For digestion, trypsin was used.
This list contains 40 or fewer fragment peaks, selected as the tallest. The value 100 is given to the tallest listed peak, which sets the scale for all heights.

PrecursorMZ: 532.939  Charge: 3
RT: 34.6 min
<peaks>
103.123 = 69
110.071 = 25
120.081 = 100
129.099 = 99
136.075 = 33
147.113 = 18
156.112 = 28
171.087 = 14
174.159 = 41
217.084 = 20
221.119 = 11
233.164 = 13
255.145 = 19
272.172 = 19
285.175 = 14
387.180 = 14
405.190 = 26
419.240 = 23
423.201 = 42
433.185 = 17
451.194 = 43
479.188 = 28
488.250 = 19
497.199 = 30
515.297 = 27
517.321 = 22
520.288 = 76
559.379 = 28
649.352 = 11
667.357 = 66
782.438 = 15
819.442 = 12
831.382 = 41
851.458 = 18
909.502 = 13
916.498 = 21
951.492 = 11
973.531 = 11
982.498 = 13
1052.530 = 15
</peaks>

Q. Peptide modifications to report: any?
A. None.

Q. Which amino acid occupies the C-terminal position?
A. Arginine, i.e. R.

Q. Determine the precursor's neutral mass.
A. From (m/z − 1.00728) × 3 we get 1595.795 Da.

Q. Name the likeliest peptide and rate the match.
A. TDSIKDGNVFTFPR, probability 0.99

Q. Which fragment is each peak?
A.
Imm-F 120.081
b2 217.084
y2-NH3 255.145
y2 272.172
y3 419.240
y4 520.288
y5-H2O 649.352
y5 667.357
b8 831.382

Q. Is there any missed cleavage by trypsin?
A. The number of missed sites is 1: after K5.

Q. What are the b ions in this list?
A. b2 and b8.

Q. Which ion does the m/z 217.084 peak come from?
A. m/z 217.084 is identified as b2, representing the first 2 residues (TD), charge 1+.

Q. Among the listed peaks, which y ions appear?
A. y2, y3, y4 and y5.